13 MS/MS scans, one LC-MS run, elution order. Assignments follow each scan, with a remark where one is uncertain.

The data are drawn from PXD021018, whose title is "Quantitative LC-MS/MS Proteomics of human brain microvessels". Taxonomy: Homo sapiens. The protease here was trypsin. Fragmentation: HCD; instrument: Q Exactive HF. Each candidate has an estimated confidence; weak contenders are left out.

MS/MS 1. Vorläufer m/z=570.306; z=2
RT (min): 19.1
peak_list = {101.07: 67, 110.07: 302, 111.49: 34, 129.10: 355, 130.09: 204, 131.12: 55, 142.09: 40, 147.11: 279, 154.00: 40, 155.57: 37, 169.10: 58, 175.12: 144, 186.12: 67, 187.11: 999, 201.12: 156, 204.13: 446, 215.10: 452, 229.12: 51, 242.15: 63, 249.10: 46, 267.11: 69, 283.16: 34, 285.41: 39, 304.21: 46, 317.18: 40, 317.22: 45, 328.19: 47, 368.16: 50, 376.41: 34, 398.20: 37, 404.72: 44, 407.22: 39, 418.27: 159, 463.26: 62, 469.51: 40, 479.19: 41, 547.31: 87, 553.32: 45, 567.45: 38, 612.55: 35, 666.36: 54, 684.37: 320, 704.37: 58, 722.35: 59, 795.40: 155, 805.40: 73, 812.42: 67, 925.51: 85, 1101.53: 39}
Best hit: DVIQHETIGK - very high
Modifications: none; Chemical formula: C49H82N14O17; Calculated monoisotopic mass: 1138.5982 Da; Bond coverage: 8 of 9; Measured neutral mass: 1138.597 Da; Order not shown by the fragments: D1-V2
Peak assignments: a2 = 187.11, b2 = 215.10, y2 = 204.13, y1-18 = 129.10, y6 = 684.37, imm H = 110.07, y1 = 147.11, y1-17 = 130.09, y4 = 418.27, y7-17 = 795.40, y5 = 547.31, y8 = 925.51, internal HE = 267.11, y7 = 812.42, y2-18 = 186.12, imm Q = 101.07, internal IQ = 242.15, y8^2+ = 463.26, b6 = 722.35, y6-18 = 666.36, internal HET = 368.16, b3 = 328.19, internal HE-18 = 249.10, y3 = 317.22, y7-17^2+ = 398.20

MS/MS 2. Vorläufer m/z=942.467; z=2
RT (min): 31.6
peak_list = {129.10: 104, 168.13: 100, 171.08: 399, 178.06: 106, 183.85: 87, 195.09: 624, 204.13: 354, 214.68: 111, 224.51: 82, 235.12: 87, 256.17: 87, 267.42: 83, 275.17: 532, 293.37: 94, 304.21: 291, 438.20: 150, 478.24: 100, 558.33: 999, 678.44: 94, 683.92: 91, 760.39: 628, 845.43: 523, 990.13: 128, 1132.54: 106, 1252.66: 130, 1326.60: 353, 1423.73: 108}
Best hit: GHP[+15.9949]GPP[+15.9949]GPP[+15.9949]GEQGLP[+15.9949]GLAGK - very low
Measured neutral mass: 1882.919 Da
Peak assignments: y6 = 558.33, y16^2+ = 760.39, b2 = 195.09, y3 = 275.17, y18^2+ = 845.43, internal P[+15.9949]G = 171.08, y2 = 204.13, b14 = 1326.60, internal P[+15.9949]GPP[+15.9949]G = 438.20, y13 = 1252.66, y1-18 = 129.10

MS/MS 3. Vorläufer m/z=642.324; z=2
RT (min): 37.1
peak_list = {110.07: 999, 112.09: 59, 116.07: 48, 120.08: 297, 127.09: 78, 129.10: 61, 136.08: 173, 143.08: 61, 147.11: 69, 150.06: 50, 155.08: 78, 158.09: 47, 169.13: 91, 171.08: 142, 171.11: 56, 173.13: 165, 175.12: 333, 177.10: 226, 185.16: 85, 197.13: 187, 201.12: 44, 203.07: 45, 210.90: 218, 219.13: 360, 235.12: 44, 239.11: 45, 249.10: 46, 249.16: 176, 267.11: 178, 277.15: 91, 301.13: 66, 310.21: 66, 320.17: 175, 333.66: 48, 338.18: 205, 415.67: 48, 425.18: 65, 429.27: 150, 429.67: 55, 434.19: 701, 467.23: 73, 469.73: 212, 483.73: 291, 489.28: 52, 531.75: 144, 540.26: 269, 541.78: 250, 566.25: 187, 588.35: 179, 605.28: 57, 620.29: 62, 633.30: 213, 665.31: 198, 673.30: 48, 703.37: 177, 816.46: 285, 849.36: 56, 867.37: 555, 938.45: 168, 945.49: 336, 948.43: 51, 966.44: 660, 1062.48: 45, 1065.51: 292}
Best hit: GHSHFVSDVVIS - moderate
Measured neutral mass: 1282.633 Da
Peak assignments: imm H = 110.07, b8^2+ = 434.19, b9 = 966.44, b8 = 867.37, y2 = 219.13, imm F = 120.08, b10 = 1065.51, b9^2+ = 483.73, b6 = 665.31, b5 = 566.25, a9 = 938.45, b8-18^2+ = 425.18, b8-18 = 849.36, b9-18 = 948.43, internal SD = 203.07, y2-18 = 201.12

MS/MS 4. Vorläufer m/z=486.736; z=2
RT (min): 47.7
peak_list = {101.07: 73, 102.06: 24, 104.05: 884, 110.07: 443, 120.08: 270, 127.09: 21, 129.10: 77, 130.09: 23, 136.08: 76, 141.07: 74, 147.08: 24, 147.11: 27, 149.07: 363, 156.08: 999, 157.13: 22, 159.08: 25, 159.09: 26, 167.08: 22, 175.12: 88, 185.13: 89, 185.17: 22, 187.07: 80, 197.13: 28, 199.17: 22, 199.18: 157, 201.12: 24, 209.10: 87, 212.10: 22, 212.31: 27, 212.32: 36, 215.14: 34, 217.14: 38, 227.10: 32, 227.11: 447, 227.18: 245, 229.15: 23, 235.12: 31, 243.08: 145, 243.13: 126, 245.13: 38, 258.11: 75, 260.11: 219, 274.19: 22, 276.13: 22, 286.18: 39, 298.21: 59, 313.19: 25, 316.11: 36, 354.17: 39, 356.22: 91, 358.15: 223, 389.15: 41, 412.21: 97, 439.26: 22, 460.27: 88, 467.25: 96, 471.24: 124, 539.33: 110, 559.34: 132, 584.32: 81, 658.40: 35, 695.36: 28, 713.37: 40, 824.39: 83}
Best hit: MQELLMAH - very high
Modifications: none; Chemical formula: C41H69N11O12S2; Calculated monoisotopic mass: 971.4569 Da; Bond coverage: 6 of 7; Measured neutral mass: 971.457 Da; Order not shown by the fragments: M1-Q2
Peak assignments: y1 = 156.08, imm M = 104.05, y2 = 227.11, imm H = 110.07, internal LL = 227.18, y3 = 358.15, b2 = 260.11, internal LL-28 = 199.18, b2-17 = 243.08, internal EL = 243.13, y4 = 471.24, y7-18^2+ = 412.21, internal ELL = 356.22, y2-18 = 209.10, y7-17 = 824.39, y5 = 584.32, internal QE = 258.11, imm Q = 101.07, b3 = 389.15, y6 = 713.37, internal LM-28 = 217.14, internal LM = 245.13, internal EL-28 = 215.14, y6-18 = 695.36, imm E = 102.06

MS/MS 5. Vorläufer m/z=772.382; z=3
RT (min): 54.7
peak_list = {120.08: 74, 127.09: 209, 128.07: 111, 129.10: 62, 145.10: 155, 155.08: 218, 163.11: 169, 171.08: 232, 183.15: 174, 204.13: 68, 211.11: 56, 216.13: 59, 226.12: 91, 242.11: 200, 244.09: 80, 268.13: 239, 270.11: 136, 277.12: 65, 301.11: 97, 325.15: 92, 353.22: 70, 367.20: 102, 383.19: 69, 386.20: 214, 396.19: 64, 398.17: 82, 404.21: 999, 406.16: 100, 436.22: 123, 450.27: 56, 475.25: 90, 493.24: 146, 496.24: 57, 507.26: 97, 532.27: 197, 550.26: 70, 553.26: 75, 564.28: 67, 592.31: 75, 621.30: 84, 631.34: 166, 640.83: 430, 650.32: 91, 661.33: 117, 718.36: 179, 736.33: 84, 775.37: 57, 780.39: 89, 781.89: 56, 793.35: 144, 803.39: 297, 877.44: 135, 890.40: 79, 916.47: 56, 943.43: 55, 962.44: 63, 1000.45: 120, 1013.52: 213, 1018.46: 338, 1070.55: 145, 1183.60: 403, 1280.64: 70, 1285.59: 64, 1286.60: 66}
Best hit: GPP[+15.9949]GP[+15.9949]P[+15.9949]GPP[+15.9949]GEQGLPGLEGREGAK - very low; alternatively GPP[+15.9949]GPP[+15.9949]GP[+15.9949]P[+15.9949]GEQGLPGLEGREGAK - very low
The doubt is over which residue is modified.
Measured neutral mass: 2314.124 Da
Peak assignments (best match): y4 = 404.21, b3 = 268.13, b2 = 155.08, y4-18 = 386.20, a2 = 127.09, b4 = 325.15, y1-18 = 129.10

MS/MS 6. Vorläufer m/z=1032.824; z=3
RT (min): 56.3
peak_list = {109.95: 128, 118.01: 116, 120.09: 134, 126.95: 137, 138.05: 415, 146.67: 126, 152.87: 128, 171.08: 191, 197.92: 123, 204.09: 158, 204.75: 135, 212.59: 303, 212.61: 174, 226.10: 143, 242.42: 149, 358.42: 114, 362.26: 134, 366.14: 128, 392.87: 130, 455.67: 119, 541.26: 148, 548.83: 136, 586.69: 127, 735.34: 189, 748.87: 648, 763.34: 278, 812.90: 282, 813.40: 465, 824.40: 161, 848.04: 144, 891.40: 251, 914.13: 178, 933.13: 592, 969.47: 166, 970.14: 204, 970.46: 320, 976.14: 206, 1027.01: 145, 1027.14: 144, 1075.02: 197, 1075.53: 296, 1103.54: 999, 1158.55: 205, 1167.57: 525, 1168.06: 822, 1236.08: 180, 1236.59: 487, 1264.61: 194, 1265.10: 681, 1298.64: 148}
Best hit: none found
Measured neutral mass: 3095.450 Da

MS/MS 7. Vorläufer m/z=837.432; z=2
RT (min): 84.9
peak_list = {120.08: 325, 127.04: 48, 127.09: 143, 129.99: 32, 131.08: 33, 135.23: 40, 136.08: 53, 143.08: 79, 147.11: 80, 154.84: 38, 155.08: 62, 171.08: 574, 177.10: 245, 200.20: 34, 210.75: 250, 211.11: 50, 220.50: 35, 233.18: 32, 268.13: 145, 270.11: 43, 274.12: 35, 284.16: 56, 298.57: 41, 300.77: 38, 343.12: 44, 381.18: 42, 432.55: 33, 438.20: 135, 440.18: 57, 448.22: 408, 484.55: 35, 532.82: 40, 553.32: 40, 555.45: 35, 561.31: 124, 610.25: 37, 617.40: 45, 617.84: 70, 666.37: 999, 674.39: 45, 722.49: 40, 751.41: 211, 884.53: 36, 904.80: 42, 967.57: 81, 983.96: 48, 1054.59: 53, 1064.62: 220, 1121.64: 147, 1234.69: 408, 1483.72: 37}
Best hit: GDP[+15.9949]GPP[+15.9949]GPPPVILP[+15.9949]GMK - moderate; alternatively GDP[+15.9949]GPP[+15.9949]GPPPVILPGM[+15.9949]K - very low
The doubt is over which residue is modified.
Measured neutral mass: 1672.849 Da
Peak assignments (best match): y13^2+ = 666.37, internal P[+15.9949]G = 171.08, y4 = 448.22, y12 = 1234.69, y10 = 1064.62, y15^2+ = 751.41, y11 = 1121.64, internal P[+15.9949]GP = 268.13, internal GP-28 = 127.09, internal P[+15.9949]GPP[+15.9949]G = 438.20, y5 = 561.31, y9 = 967.57, y1 = 147.11, internal P[+15.9949]G-28 = 143.08, y12^2+ = 617.84, internal GP = 155.08, b5 = 440.18, internal LP[+15.9949]G = 284.16, internal PP[+15.9949] = 211.11, internal PPPVIL = 617.40, y6 = 674.39, b4 = 343.12, internal P[+15.9949]GPP[+15.9949] = 381.18, y10^2+ = 532.82, b7 = 610.25

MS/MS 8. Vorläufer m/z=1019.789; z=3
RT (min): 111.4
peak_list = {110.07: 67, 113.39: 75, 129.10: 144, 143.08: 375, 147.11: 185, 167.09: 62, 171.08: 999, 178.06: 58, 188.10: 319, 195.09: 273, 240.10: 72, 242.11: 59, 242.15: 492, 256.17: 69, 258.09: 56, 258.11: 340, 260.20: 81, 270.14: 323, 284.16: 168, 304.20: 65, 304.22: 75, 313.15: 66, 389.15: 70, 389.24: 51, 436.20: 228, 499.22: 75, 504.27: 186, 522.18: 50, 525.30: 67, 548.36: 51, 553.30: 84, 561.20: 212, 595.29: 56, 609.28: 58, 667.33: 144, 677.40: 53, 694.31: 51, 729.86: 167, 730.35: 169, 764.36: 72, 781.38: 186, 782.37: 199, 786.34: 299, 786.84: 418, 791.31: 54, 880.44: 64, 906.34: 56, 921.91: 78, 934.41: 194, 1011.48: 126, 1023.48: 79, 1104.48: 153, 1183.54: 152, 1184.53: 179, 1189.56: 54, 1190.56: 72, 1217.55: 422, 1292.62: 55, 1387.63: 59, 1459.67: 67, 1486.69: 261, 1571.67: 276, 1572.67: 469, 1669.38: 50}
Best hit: GHP[+15.9949]GAP[+15.9949]GPSGSP[+15.9949]GLP[+15.9949]GVP[+15.9949]GSMGDMVNYDEIK - low; alternatively GHP[+15.9949]GAP[+15.9949]GPSGSP[+15.9949]GLP[+15.9949]GVPGSM[+15.9949]GDMVNYDEIK - very low
The doubt is over which residue is modified.
Measured neutral mass: 3056.345 Da
Peak assignments (best match): y14 M+1 = 1572.67, b14 = 1217.55, y14^2+ M+1 = 786.84, internal GSP[+15.9949] = 258.11, internal P[+15.9949]GV = 270.14, y14^2+ = 786.34, y14 = 1571.67, b2 = 195.09, b17 = 1486.69, b5 = 436.20, internal P[+15.9949]GSMGD = 561.20, b11 = 934.41, y4 = 504.27, y6 = 781.38, y1 = 147.11, internal P[+15.9949]GL = 284.16, b13 = 1104.48, y10 = 1183.54, y5 = 667.33, y1-18 = 129.10, y8 = 1011.48, internal P[+15.9949]GLP[+15.9949]GV = 553.30, y2 = 260.20, internal P[+15.9949]GPSGS = 499.22, y6-17 = 764.36, internal GSP[+15.9949]-18 = 240.10, a14 M+1 = 1190.56, internal P[+15.9949]GSM = 389.15, imm H = 110.07, y7 = 880.44, a2 = 167.09, b16 = 1387.63, internal P[+15.9949]GA = 242.11, b14^2+ = 609.28, a14 = 1189.56, b16^2+ = 694.31, y3 = 389.24, internal NYDE = 522.18

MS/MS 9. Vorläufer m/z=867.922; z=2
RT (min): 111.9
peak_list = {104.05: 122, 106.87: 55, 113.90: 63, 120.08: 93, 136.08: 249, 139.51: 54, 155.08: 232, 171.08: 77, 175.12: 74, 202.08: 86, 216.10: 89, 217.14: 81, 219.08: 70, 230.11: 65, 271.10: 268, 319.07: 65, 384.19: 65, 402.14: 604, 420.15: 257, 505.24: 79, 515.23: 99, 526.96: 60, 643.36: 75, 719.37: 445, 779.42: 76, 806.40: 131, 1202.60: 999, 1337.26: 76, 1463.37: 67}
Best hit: MSNSIPGIESPFEQAK - high
Modifications: none; Chemical formula: C75H119N19O26S; Calculated monoisotopic mass: 1733.8294 Da; Bond coverage: 5 of 15; Measured neutral mass: 1733.829 Da; Order not shown by the fragments: M1-S2, N3-S4, P6-E9, P11-K16
Peak assignments: y11 = 1202.60, b4-18 = 402.14, y6 = 719.37, b4 = 420.15, internal PG = 155.08, y7 = 806.40, imm M = 104.05, b5-18 = 515.23, imm F = 120.08, internal SN = 202.08, b2 = 219.08

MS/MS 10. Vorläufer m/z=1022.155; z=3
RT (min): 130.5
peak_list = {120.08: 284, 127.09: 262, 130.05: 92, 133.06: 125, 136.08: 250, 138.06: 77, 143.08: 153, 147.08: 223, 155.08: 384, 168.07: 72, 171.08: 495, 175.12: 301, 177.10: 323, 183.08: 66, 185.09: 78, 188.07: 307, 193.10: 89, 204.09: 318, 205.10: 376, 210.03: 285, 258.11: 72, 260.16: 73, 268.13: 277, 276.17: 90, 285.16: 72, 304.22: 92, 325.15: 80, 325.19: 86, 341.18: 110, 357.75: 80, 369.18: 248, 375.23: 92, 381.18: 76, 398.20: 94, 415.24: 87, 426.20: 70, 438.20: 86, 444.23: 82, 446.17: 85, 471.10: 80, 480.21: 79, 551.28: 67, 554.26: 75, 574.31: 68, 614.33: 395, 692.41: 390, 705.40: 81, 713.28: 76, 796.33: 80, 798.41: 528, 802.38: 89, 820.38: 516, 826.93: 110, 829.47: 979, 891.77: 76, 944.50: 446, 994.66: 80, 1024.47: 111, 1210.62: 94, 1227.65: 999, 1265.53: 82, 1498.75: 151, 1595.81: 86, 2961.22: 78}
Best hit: GFP[+15.9949]GPP[+15.9949]GPDGLPGSM[+15.9949]GPP[+15.9949]GTPSVDHGFLVTR - very low; alternatively GFP[+15.9949]GP[+15.9949]PGPDGLP[+15.9949]GSMGPP[+15.9949]GTPSVDHGFLVTR - very low
The doubt is over which residue is modified.
Measured neutral mass: 3063.443 Da
Peak assignments (best match): y11 = 1227.65, y7 = 829.47, y15^2+ = 798.41, internal P[+15.9949]G = 171.08, y8 = 944.50, y11^2+ = 614.33, y6 = 692.41, internal GP = 155.08, b2 = 205.10, a2 = 177.10, y1 = 175.12, imm F = 120.08, internal P[+15.9949]GP = 268.13, internal GP-28 = 127.09, internal PP[+15.9949]GT = 369.18, internal P[+15.9949]G-28 = 143.08, y14 = 1498.75, b11 = 1024.47, y16^2+ = 826.93, y11-17 = 1210.62, y3 = 375.23, y2 = 276.17, y7^2+ = 415.24, internal GLPG = 325.19, y15 = 1595.81, internal P[+15.9949]GPP[+15.9949]G = 438.20, internal PGSM[+15.9949]G = 446.17, internal GPP[+15.9949]G = 325.15, internal PS = 185.09, internal P[+15.9949]GPP[+15.9949] = 381.18

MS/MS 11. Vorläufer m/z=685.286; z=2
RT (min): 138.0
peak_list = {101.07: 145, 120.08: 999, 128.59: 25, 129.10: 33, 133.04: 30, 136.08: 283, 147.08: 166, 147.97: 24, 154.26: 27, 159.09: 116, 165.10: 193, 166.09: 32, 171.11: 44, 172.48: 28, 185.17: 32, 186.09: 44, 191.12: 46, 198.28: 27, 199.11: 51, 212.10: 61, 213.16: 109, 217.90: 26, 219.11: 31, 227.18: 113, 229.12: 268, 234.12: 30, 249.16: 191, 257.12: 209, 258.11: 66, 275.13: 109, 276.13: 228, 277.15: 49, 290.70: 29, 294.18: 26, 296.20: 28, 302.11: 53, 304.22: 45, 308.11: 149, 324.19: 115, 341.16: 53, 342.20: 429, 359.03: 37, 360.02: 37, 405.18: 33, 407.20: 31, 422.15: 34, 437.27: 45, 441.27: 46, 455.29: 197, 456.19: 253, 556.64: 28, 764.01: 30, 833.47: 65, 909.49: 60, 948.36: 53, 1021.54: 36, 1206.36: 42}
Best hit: FC[+57.0215]NPGWDAFQGA - moderate
Measured neutral mass: 1368.557 Da
Peak assignments: imm F = 120.08, internal PGWD = 456.19, y3-18 = 257.12, y2 = 147.08, b2 = 308.11, imm Q = 101.07, imm W = 159.09, y3 = 275.13, y3-17 = 258.11, internal PGW = 341.16, b8 = 948.36, b3 = 422.15, y4-17 = 405.18, imm C(cam) = 133.04

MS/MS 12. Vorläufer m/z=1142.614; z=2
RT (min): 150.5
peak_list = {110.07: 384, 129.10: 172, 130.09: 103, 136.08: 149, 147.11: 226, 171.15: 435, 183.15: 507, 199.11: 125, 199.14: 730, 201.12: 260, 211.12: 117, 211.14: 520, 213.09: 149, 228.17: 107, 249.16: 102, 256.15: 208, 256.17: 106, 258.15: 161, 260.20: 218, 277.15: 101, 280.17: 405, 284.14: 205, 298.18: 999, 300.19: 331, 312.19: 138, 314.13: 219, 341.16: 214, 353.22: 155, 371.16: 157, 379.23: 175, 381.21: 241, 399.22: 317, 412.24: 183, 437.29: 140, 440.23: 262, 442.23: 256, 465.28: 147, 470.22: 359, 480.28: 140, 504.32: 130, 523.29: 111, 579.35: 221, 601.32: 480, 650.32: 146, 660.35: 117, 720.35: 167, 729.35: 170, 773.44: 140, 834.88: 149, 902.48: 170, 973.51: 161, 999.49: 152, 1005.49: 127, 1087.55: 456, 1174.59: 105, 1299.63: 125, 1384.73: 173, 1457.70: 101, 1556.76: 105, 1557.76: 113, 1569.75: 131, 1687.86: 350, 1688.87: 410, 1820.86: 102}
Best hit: VVTPLSPPTNLHLEANPDTGVL - low
Measured neutral mass: 2283.213 Da
Peak assignments: internal VTP = 298.18, b2 = 199.14, y6 = 601.32, a2 = 171.15, y16 M+1 = 1688.87, internal VTP-18 = 280.17, imm H = 110.07, internal PDTGV = 470.22, y16 = 1687.86, b3 = 300.19, internal TPLS = 399.22, b6-18 = 579.35, internal PDT = 314.13, b4-18 = 379.23, internal TGV = 258.15, internal PDTG = 371.16, internal TPL = 312.19, internal PPTNLH = 660.35, internal PPTNL = 523.29

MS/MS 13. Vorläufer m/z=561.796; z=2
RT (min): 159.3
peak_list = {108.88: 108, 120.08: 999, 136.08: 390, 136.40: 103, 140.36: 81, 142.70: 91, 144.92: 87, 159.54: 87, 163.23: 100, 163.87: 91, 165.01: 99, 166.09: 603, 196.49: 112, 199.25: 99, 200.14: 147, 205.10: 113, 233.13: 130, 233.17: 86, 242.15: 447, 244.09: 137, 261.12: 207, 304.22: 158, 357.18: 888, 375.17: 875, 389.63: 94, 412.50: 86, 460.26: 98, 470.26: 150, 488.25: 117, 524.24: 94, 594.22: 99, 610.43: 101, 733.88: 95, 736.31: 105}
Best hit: LQDIPYNIF - high
Modifications: none; Chemical formula: C54H79N11O15; Calculated monoisotopic mass: 1121.5757 Da; Bond coverage: 4 of 8; Measured neutral mass: 1121.577 Da; Order not shown by the fragments: L1-Q2, P5-I8
Peak assignments: imm F = 120.08, b3 = 357.18, internal PYN = 375.17, y1 = 166.09, b2 = 242.15, imm Y = 136.08, internal PY = 261.12, b4 = 470.26, internal QD = 244.09, internal PY-28 = 233.13, internal IPYN = 488.25